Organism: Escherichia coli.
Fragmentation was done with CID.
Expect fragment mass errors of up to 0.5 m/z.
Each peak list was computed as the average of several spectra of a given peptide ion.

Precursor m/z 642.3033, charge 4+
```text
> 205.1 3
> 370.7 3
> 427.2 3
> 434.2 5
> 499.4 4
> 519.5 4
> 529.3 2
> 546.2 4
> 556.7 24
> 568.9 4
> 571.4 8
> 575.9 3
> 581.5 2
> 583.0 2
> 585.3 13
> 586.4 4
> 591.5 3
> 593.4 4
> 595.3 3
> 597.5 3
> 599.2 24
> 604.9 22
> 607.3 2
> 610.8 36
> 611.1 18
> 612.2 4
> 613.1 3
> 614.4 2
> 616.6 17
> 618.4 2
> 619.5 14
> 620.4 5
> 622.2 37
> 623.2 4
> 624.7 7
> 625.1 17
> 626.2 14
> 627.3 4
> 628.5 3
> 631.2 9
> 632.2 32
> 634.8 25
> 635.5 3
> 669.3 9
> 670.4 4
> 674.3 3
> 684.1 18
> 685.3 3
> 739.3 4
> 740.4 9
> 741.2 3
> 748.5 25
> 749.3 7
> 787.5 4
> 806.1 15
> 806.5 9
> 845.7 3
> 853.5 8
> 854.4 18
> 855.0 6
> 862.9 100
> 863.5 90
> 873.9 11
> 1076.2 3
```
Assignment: ATFGNM(ox)GM(ox)NDEETVALIAGGHTLGK
How sure: very strong, 99%
Modified residues: oxidation on M6 and oxidation on M8 | Formula: C107H172N30O39S2 | Matched intensity: 30% | Bonds covered: 9 of 24 | From protein: Catalase-peroxidase (katG, P13029) | Location: 247-271
Peak labels: 669.3 (y7) | 740.4 (y8 +A) | 853.5 (y9 +I) | 568.9 (y12++ +VAL) | 619.5 (y13++ +T) | 684.1 (y14++ +E) | 748.5 (y15++ +E) | 806.1 (y16++ +D) | 862.9 (y17++ +N) | 595.3 (y6-NH3) | 854.4 (y17-NH3++ or y17-H2O++) | 670.4 (y7 isotope)